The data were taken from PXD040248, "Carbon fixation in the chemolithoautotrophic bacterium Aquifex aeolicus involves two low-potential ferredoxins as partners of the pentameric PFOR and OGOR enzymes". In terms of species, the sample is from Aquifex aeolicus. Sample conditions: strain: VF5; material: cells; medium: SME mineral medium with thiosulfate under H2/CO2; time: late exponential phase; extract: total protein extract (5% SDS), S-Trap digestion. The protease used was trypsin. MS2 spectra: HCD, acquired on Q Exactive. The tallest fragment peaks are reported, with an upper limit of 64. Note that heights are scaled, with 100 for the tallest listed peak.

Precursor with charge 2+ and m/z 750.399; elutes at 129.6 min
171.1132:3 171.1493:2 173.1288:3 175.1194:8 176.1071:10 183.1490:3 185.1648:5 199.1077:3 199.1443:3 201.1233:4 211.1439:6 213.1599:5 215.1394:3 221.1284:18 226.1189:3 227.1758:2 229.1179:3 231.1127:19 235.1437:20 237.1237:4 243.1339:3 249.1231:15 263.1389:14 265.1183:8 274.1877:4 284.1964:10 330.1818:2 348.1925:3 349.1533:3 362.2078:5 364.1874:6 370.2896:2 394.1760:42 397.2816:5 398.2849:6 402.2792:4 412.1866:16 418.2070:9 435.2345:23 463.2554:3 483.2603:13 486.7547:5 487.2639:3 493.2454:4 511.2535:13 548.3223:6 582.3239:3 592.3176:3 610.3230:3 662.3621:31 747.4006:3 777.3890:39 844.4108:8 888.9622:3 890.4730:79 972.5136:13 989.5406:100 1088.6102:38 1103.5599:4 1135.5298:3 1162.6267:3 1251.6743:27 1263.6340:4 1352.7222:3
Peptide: FTYVVIDNLPYR
Confidence: 0.99
Modified residues: none; Formula: C72H106N16O19; Matched intensity: 85%; Bonds covered: 10 of 11
Annotated peaks:
171.1132 3 ?
171.1493 2 int(VV-CO)
173.1288 3 ?
175.1194 8 y1
176.1071 10 ?
183.1490 3 int(LP-CO)
185.1648 5 int(VI-CO)
199.1077 3 ?
199.1443 3 int(VV)
201.1233 4 int(ID-CO)
211.1439 6 int(LP)
213.1599 5 int(VI)
215.1394 3 ?
221.1284 18 a2
226.1189 3 ?
227.1758 2 ?
229.1179 3 int(ID)
231.1127 19 b2-H2O
235.1437 20 int(YV-CO)
237.1237 4 int(TY-CO)
243.1339 3 ?
249.1231 15 b2
263.1389 14 int(YV)
265.1183 8 int(TY)
274.1877 4 ?
284.1964 10 ?
330.1818 2 ?
348.1925 3 ?
349.1533 3 ?
362.2078 5 int(YVV)
364.1874 6 int(TYV)
370.2896 2 ?
394.1760 42 b3-H2O
397.2816 5 ?
398.2849 6 ?
402.2792 4 ?
412.1866 16 b3
418.2070 9 y3-NH3
435.2345 23 y3
463.2554 3 int(TYVV)
483.2603 13 a4
486.7547 5 ?
487.2639 3 ?
493.2454 4 b4-H2O
511.2535 13 b4
548.3223 6 y4
582.3239 3 ?
592.3176 3 b5-H2O
610.3230 3 b5
662.3621 31 y5
747.4006 3 ?
777.3890 39 y6
844.4108 8 ?
888.9622 3 ?
890.4730 79 y7
972.5136 13 y8-NH3
989.5406 100 y8
1088.6102 38 y9
1103.5599 4 ?
1135.5298 3 ?
1162.6267 3 ?
1251.6743 27 y10
1263.6340 4 ?
1352.7222 3 y11